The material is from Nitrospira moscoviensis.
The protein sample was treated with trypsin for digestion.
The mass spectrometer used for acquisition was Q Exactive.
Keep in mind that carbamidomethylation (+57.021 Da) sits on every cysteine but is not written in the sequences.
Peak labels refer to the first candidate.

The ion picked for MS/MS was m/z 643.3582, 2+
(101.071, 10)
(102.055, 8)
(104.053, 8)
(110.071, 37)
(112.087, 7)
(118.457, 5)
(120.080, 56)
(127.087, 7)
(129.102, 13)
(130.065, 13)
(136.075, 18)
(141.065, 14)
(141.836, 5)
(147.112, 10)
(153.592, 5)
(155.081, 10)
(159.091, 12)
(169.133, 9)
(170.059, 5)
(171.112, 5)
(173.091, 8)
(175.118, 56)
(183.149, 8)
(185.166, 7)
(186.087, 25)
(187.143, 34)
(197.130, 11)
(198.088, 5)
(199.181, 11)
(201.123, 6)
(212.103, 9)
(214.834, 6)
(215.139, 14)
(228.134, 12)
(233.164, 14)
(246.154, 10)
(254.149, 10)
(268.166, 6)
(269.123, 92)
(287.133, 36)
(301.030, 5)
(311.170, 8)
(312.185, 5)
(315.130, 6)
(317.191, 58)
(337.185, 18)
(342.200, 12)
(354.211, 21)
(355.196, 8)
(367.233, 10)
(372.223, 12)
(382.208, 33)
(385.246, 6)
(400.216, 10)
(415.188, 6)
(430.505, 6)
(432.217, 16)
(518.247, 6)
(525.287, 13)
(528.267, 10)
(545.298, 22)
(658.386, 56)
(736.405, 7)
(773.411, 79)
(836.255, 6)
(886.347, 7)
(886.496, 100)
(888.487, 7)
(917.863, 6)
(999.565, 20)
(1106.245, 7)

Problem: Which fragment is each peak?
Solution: 175.118 = y1, 246.154 = y2, 317.191 = y3, 432.217 = y4, 545.298 = y5, 658.386 = y6, 773.411 = y7, 886.496 = y8, 186.087 = b3, 287.133 = b4, 400.216 = b5, 415.188 = y4-NH3, 269.123 = b4-H2O, 382.208 = b5-H2O, 372.223 = a5, 155.081 = int AT-H2O, 173.091 = int AT, 187.143 = int TI-CO, 215.139 = int TI, 342.200 = int ILD, 112.087 = Imm-R-NH3

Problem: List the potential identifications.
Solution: GGATILDLLDAAR
Est. probability: 0.99